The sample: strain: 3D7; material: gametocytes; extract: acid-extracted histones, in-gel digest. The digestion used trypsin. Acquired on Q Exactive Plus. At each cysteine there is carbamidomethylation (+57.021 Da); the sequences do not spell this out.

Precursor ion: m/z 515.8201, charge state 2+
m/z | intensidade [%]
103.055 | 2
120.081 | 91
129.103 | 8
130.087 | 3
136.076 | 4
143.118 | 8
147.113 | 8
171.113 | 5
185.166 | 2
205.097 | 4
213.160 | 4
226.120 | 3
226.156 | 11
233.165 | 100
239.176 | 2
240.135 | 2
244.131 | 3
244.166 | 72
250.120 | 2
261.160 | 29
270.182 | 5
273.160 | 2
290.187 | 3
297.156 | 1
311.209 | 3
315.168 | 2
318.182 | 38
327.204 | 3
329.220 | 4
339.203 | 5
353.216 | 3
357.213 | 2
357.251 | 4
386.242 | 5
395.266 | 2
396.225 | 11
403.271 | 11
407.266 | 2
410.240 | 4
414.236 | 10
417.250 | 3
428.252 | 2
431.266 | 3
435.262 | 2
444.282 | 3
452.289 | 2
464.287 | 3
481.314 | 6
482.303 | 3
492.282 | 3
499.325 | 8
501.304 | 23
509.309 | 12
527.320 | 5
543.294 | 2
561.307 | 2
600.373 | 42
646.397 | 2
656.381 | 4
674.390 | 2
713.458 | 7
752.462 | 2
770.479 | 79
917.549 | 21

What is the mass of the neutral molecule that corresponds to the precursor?
1029.626 Da, the result of (m/z minus 1.00728) times 2.

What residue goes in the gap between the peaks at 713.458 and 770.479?
Gap: 57.021 | Match: glycine (G) | Residue mass: 57.021

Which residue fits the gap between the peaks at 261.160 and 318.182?
Peak-to-peak difference 57.022; matches glycine (G), residue mass 57.021.

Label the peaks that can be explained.
y1 +K = 147.113, y2 +P = 244.166, y3 +I = 357.251, y4 +S = 444.282, y5 +G = 501.304, y6 +V = 600.373, y7 +I = 713.458, y8 +G = 770.479, y9 +F = 917.549, b2 +LF = 261.160, b3 +G = 318.182, b4 +I = 431.266, b7 +VGS = 674.390, y1-H2O = 129.103, y1-NH3 = 130.087, y2-H2O = 226.156, y8-H2O = 752.462, b7-H2O = 656.381, a2 = 233.165, a3 = 290.187, a4 = 403.271, a7 = 646.397, internal-GI-CO = 143.118, internal-GI = 171.113, internal-IV-CO = 185.166, internal-FG = 205.097, internal-IV = 213.160, internal-VGS-H2O = 226.120, internal-VGS = 244.131, internal-GIV = 270.182, internal-GIVG = 327.204, internal-IVGS = 357.213, internal-FGIV = 417.250, imm F = 120.081

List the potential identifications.
LFGIVGSIPK, probability 99%